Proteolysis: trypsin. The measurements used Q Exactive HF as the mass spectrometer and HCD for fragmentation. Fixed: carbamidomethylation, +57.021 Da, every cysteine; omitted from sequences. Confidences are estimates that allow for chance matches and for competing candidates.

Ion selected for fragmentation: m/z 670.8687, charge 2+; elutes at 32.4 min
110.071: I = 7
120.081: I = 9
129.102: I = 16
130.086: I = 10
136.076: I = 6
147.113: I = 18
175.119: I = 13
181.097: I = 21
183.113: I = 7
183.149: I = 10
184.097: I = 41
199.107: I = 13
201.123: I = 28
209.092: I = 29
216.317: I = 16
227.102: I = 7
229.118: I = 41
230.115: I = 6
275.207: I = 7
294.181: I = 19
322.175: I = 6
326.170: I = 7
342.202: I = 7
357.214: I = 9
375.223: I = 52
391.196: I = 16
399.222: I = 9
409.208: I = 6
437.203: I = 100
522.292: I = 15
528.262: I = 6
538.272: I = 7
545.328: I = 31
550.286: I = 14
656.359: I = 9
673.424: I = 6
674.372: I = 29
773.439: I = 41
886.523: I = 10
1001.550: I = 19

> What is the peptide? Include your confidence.
EPIDIVEGIK(+100.02)K
Est. probability: 0.99
Other contenders: none

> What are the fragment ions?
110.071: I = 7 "?"
120.081: I = 9 "?"
129.102: I = 16 "y1-18"
130.086: I = 10 "y1-17"
136.076: I = 6 "?"
147.113: I = 18 "y1"
175.119: I = 13 "?"
181.097: I = 21 "?"
183.113: I = 7 "?"
183.149: I = 10 "?"
184.097: I = 41 "?"
199.107: I = 13 "a2"
201.123: I = 28 "int. ID-28"
209.092: I = 29 "b2-18"
216.317: I = 16 "?"
227.102: I = 7 "b2"
229.118: I = 41 "int. ID"
230.115: I = 6 "?"
275.207: I = 7 "?"
294.181: I = 19 "?"
322.175: I = 6 "b3-18"
326.170: I = 7 "int. PID"
342.202: I = 7 "int. IK(+100.02)"
357.214: I = 9 "y2-18"
375.223: I = 52 "y2"
391.196: I = 16 "?"
399.222: I = 9 "int. GIK(+100.02)"
409.208: I = 6 "?"
437.203: I = 100 "b4-18"
522.292: I = 15 "?"
528.262: I = 6 "int. EGIK(+100.02)"
538.272: I = 7 "?"
545.328: I = 31 "y4"
550.286: I = 14 "b5-18"
656.359: I = 9 "y5-18"
673.424: I = 6 "?"
674.372: I = 29 "y5"
773.439: I = 41 "y6"
886.523: I = 10 "y7"
1001.550: I = 19 "y8"

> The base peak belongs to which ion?
mz=437.203; ion=b4-18; description=the first 4 residues (EPID), charge 1+ after loss of water